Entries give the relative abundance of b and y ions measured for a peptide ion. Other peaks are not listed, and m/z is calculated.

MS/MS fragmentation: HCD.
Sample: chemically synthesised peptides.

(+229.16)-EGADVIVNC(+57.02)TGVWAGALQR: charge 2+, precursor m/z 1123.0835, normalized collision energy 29
175.119 30 y1
359.213 27 b1
416.234 8 b2
487.271 17 b3
544.320 16 y5
602.298 100 b4
615.357 11 y6
701.367 46 b5
801.437 20 y7
814.451 65 b6
913.519 45 b7
957.526 15 y9
1027.562 19 b8
1058.574 58 y10
1187.593 7 b9
1218.605 16 y11
1288.641 8 b10
1332.648 51 y12
1431.716 51 y13
1444.730 21 b12
1544.800 31 y14
1643.869 44 y15
1758.896 18 y16
1886.954 16 y18

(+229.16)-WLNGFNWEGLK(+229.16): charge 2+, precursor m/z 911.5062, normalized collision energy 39
376.276 73 y1
416.250 100 b1
489.360 16 y2
529.334 42 b2
546.381 78 y3
643.377 31 b3
675.424 31 y4
700.398 23 b4
847.466 18 b5
861.503 22 y5
961.509 29 b6
975.546 17 y6
1122.615 5 y7
1147.589 10 b7
1179.636 12 y8
1276.631 15 b8
1293.679 14 y9
1333.653 9 b9
1406.763 12 y10
1446.737 5 b10

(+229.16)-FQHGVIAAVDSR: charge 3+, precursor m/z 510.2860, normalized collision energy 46
175.119 14 y1
262.151 68 y2
321.682 42 b3++
350.192 41 b4++
377.178 3 y3
377.239 35 b1
399.727 4 b5++
476.246 2 y4
505.297 100 b2
547.283 6 y5
618.321 13 y6
642.356 4 b3
699.378 8 b4
731.405 7 y7
798.446 1 b5
830.473 1 y8
887.495 2 y9

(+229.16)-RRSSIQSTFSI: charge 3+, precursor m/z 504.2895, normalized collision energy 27
132.102 26 y1
219.134 41 y2
366.202 2 y3
479.293 3 b6++
522.809 3 b7++
573.333 33 b8++
646.867 100 b9++
690.383 74 b10++

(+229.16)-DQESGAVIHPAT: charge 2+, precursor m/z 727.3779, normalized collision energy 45
120.066 2 y1
191.103 5 y2
345.197 28 b1
473.256 17 b2
602.298 22 b3
689.330 14 b4
746.352 64 b5
817.389 100 b6
916.457 28 b7
1029.541 3 b8

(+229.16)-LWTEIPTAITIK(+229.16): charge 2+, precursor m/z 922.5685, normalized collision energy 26
343.254 25 b1
376.276 24 y1
489.360 7 y2
529.334 16 b2
590.407 18 y3
630.381 9 b3
703.492 7 y4
751.445 2 y11++
759.424 31 b4
774.529 3 y5
872.508 89 b5
875.576 2 y6
969.561 2 b6
972.629 100 y7
1070.608 3 b7
1085.713 17 y8
1141.646 5 b8
1214.756 8 y9
1254.729 9 b9
1315.803 12 y10
1355.777 4 b10
1468.861 5 b11
1501.883 17 y11